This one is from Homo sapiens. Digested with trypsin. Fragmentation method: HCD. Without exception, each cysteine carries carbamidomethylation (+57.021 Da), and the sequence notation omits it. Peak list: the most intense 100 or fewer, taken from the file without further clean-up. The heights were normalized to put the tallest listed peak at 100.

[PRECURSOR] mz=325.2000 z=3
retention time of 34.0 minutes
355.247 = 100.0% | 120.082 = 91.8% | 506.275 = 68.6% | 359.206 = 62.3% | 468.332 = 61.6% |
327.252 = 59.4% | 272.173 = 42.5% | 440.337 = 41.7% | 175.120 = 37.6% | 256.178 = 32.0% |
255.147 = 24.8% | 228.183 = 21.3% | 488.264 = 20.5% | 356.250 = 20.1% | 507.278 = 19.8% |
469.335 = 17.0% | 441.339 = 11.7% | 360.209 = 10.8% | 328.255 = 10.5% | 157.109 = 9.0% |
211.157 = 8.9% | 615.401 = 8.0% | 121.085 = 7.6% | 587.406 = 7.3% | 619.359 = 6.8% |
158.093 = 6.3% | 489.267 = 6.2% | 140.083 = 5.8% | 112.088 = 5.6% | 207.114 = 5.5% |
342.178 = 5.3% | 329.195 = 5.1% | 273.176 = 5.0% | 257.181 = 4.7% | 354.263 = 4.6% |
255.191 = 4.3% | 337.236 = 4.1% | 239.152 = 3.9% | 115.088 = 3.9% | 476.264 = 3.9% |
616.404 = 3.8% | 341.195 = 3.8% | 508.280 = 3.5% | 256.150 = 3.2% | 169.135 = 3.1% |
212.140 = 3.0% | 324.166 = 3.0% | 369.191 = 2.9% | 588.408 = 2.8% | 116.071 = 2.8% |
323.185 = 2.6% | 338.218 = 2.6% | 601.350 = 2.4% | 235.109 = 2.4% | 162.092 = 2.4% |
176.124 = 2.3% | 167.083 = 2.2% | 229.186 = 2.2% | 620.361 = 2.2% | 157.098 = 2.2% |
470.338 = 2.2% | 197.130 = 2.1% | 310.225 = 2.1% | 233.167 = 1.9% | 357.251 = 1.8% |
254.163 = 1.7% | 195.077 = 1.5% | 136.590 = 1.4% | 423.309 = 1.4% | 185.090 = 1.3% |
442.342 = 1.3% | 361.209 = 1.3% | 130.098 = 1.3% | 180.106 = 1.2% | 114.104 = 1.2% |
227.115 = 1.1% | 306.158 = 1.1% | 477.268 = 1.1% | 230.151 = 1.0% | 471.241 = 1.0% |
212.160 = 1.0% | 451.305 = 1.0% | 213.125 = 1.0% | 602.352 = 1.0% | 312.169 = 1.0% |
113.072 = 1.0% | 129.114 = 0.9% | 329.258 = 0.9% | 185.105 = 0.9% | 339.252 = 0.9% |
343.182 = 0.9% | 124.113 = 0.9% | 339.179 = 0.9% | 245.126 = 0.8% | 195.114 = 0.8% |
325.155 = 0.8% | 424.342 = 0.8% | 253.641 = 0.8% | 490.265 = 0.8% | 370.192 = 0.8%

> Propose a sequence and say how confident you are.
RVVLFSPR, probability 0.90

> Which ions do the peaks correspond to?
* 112.088 = immonium R-NH3
* 120.082 = immonium F
* 121.085 = immonium F M+1
* 129.114 = a1+
* 136.590 = y2++
* 157.109 = y1-H2O+
* 158.093 = y1-NH3+
* 175.120 = y1+
* 176.124 = y1+ M+1
* 180.106 = y3++
* 207.114 = internal-FS-CO
* 228.183 = a2+
* 229.186 = a2+ M+1
* 235.109 = internal-FS
* 239.152 = b2-NH3+
* 245.126 = y4-NH3++
* 253.641 = y4++
* 254.163 = y2-H2O+
* 255.147 = y2-NH3+
* 256.150 = y2-NH3+ M+1
* 256.178 = b2+
* 257.181 = b2+ M+1
* 272.173 = y2+
* 273.176 = y2+ M+1
* 327.252 = a3+
* 328.255 = a3+ M+1
* 329.258 = a3+ M+2
* 337.236 = b3-H2O+
* 338.218 = b3-NH3+
* 341.195 = y3-H2O+
* 342.178 = y3-NH3+
* 343.182 = y3-NH3+ M+1
* 355.247 = b3+
* 356.250 = b3+ M+1
* 357.251 = b3+ M+2
* 359.206 = y3+
* 360.209 = y3+ M+1
* 361.209 = y3+ M+2
* 440.337 = a4+
* 441.339 = a4+ M+1
* 442.342 = a4+ M+2
* 451.305 = b4-NH3+
* 468.332 = b4+
* 469.335 = b4+ M+1
* 470.338 = b4+ M+2
* 488.264 = y4-H2O+
* 489.267 = y4-H2O+ M+1
* 506.275 = y4+
* 507.278 = y4+ M+1
* 508.280 = y4+ M+2
* 587.406 = a5+
* 588.408 = a5+ M+1
* 601.350 = y5-H2O+
* 602.352 = y5-H2O+ M+1
* 615.401 = b5+
* 616.404 = b5+ M+1
* 619.359 = y5+
* 620.361 = y5+ M+1

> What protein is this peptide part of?
tRNA wybutosine-synthesizing protein 5 (TYW5, A2RUC4), residues 176 to 183.